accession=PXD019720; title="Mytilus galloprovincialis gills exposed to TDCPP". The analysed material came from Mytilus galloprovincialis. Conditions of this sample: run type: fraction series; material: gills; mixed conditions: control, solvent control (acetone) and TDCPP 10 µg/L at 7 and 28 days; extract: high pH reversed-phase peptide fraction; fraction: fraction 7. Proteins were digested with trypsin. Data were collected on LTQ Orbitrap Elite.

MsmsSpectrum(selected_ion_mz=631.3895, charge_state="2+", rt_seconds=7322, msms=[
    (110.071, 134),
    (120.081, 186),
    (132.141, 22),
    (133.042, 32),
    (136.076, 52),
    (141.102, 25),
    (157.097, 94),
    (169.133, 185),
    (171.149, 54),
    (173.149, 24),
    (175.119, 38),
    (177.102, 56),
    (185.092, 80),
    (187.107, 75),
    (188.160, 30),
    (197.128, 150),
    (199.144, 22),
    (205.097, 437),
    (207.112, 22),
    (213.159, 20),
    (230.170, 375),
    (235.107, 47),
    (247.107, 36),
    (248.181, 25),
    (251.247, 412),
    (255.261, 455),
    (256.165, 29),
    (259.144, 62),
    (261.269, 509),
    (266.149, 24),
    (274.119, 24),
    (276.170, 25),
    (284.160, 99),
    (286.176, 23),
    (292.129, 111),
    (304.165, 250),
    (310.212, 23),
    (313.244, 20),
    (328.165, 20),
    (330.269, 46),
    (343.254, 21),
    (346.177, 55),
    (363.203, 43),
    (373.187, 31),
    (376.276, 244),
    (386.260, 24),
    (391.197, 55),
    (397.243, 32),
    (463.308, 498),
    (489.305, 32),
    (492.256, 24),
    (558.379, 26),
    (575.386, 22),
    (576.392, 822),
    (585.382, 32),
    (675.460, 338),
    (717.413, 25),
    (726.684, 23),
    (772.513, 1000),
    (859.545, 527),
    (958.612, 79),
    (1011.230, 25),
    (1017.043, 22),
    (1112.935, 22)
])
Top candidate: FGVVSPVLSK[+229.1629]
Posterior probability: 99%
Modified residues: a TMT 6/10/11-plex tag on K10; Monoisotopic mass: 1260.7645 Da; Precursor error: -0.0 ppm; Intensity explained: 69%; Protein match: SAP domain-containing ribonucleoprotein (MGAL_10B071149, A0A8B6HJ30); Residues: 169-178; Species: Mytilus galloprovincialis; Measured neutral mass: 1260.764 Da; Order not fixed by the main ion series: F1-G2
Explained peaks: y5 772.513; y3 576.392; y6 859.545; y2 463.308; b2 205.097; intact tag 230.170; y4 675.460; b3 304.165; y1 376.276; immonium F 120.081; PV-CO internal 169.133; PV internal 197.128; VSP internal 284.160; GV internal 157.097; SP internal 185.092; y7 958.612; VS internal 187.107; a2 177.102; VV-CO internal 171.149; SPVL internal 397.243; GVV internal 256.165; y3-H2O 558.379; a3 276.170; VSP-H2O internal 266.149; VVS internal 286.176; PVL internal 310.212; VV internal 199.144; VL internal 213.159